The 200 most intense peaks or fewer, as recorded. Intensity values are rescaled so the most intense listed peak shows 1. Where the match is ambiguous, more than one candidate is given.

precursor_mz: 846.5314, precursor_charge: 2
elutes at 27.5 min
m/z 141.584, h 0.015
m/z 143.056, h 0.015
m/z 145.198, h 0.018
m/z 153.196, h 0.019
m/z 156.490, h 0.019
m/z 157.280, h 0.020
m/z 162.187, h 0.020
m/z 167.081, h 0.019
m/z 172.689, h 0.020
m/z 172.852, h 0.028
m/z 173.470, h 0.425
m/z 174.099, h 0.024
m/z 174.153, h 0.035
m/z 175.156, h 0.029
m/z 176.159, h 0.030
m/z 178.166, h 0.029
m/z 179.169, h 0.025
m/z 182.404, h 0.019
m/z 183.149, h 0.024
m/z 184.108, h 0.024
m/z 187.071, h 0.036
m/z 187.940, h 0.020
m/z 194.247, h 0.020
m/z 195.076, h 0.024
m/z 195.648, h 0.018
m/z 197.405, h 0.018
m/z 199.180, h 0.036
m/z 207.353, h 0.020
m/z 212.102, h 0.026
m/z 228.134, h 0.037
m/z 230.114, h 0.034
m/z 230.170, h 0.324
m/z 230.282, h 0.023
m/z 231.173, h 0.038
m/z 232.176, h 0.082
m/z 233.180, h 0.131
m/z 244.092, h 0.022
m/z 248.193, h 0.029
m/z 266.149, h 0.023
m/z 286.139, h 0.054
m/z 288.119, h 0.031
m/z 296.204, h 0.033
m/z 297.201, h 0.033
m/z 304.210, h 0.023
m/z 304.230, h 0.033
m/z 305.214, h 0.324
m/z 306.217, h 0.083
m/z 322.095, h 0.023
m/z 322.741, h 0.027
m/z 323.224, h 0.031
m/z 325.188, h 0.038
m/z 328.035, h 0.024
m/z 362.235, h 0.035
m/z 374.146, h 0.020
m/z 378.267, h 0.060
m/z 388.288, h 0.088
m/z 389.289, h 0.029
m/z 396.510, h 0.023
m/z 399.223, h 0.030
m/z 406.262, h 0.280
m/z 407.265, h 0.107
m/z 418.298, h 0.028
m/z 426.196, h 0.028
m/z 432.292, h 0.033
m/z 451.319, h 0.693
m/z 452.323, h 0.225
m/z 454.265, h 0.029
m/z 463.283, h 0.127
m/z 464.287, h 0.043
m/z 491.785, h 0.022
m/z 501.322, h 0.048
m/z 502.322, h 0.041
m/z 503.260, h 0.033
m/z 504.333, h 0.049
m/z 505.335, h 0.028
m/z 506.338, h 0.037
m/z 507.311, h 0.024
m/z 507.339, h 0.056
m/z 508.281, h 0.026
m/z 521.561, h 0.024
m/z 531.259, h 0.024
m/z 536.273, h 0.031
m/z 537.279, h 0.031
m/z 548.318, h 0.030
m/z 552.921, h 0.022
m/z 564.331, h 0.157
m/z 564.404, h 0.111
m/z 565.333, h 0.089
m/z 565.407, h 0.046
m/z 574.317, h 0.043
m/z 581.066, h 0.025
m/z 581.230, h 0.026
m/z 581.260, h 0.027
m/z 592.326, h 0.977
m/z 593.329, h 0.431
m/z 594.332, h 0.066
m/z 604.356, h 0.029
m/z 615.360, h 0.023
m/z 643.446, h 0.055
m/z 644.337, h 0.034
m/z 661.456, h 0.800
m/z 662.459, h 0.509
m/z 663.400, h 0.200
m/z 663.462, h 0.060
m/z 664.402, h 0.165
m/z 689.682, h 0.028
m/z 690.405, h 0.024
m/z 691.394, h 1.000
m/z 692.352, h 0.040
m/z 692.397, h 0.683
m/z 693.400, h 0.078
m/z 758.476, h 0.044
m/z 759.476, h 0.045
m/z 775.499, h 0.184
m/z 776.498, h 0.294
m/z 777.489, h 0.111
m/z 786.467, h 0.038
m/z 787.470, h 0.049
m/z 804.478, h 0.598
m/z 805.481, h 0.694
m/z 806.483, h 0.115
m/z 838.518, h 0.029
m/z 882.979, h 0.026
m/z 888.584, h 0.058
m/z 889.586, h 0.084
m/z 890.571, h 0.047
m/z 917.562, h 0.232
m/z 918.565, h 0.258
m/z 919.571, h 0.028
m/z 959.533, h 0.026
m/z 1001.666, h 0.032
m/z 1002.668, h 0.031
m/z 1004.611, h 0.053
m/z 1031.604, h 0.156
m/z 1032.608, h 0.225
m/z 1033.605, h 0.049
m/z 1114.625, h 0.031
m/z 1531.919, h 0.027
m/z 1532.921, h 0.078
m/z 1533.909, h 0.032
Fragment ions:
b_4+	691.39
b_3+	592.33
y_3+	661.46
y_1+	451.32
b_4+ 13C	692.40
b_5+	804.48
y_3+ 13C	662.46
b_3+ 13C	593.33
tag ion	305.21
b_1+	406.26
b_6+ 13C	918.57
b_6+	917.56
y_1+ 13C	452.32
a_4+	663.40
y_4+	775.50
a_4+ 13C	664.40
a_3+	564.33
b_7+	1031.60
b_2+	463.28
y_2+	564.40
b_1+ 13C	407.27
a_3+ 13C	565.33
tag ion 13C	306.22
b_4+ 13C2	693.40
b_3+ 13C2	594.33
a_1+	378.27
y_3+ 13C2	663.46
y_5+	888.58
y_3-H2O+	643.45
internal GEV	286.14
y_2+ 13C	565.41
y_4-NH3+	758.48
b_2+ 13C	464.29
b_3-H2O+	574.32
b_5-H2O+	786.47
internal INP	325.19
internal IN	228.13
internal GE	187.07
y_6+	1001.67
y_6+ 13C	1002.67
internal GEVI	399.22
b_6+ 13C2	919.57
internal NP	212.10
internal NP-CO	184.11
Putative IDs:
1. [iTRAQ8plex]-TGEVIINPLK[iTRAQ8plex] (confident)
Mods: an iTRAQ 8-plex tag on the N-terminus and an iTRAQ 8-plex tag on K10 | Calculated mass: 1691.0443 Da | Error: +2.3 ppm | Share of listed intensity explained: 65% | Bonds covered: 9 of 9 | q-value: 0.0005 | Protein's organism: Saccharomyces cerevisiae

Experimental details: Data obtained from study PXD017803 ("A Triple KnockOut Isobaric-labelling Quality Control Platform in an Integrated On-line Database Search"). In terms of species, the sample is from Saccharomyces cerevisiae. Proteins were subjected to digestion with trypsin. The peptide ions were fragmented by HCD.